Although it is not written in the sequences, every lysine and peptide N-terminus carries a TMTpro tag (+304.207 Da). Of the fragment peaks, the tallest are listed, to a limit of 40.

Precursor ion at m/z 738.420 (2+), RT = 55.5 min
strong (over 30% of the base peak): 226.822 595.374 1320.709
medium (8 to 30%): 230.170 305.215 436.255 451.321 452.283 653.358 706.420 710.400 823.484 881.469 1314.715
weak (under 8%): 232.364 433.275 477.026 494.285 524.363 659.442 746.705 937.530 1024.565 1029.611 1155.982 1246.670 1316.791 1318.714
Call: FSNIDGSK
P(correct): 0.99
Observed mass: 1474.825 Da
Assignments:
mz,ion
451.321,y1
595.374,y3
710.400,y4
823.484,y5
937.530,y6
1024.565,y7
452.283,b1
653.358,b3
881.469,b5
305.215,cleaved tag

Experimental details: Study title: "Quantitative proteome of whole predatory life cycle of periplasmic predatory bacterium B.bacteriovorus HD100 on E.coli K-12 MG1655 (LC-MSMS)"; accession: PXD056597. The specimen is from Bdellovibrio bacteriovorus HD100. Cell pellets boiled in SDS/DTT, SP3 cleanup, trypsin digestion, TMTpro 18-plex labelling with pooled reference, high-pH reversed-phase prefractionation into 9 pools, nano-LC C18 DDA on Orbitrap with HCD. The protease used was trypsin. Data were collected on Orbitrap Fusion Lumos.